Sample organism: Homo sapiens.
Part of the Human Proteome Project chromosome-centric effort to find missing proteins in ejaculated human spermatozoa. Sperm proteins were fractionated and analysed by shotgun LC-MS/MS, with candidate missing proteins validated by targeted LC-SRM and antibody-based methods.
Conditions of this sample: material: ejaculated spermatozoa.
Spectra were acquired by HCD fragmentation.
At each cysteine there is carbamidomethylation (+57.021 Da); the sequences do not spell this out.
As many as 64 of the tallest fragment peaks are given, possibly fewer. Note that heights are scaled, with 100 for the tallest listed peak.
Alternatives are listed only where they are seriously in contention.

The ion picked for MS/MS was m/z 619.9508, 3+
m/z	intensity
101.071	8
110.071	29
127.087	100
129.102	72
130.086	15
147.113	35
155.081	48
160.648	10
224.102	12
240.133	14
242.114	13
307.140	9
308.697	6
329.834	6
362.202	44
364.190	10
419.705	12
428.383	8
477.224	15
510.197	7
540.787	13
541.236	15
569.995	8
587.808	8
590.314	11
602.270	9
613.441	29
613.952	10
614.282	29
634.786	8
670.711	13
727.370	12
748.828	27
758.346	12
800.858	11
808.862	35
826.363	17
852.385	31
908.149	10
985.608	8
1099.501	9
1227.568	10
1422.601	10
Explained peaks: a2 127.087 | y1-18 129.102 | b2 155.081 | y3 362.202 | y1 147.113 | y13(2+) 808.862 | y14(2+) 852.385 | imm H 110.071 | b13(2+) 748.828 | y1-17 130.086 | b3 242.114 | y7-17(2+) 419.705 | y12(2+) 758.346 | y6 727.370 | b3-18 224.102 | y5 590.314 | parent-18(3+) 613.952 | y6(2+) 364.190 | y9 1099.501 | imm Q 101.071 | internal EN(+0.98)QH 510.197
Hits:
1. GPSTCQKEN(+0.98)QHLDSQK	0.55
2. GPSTCQKENQ(+0.98)HLDSQK	0.45
Same sequence; the site is what is uncertain.
Observed mass: 1856.831 Da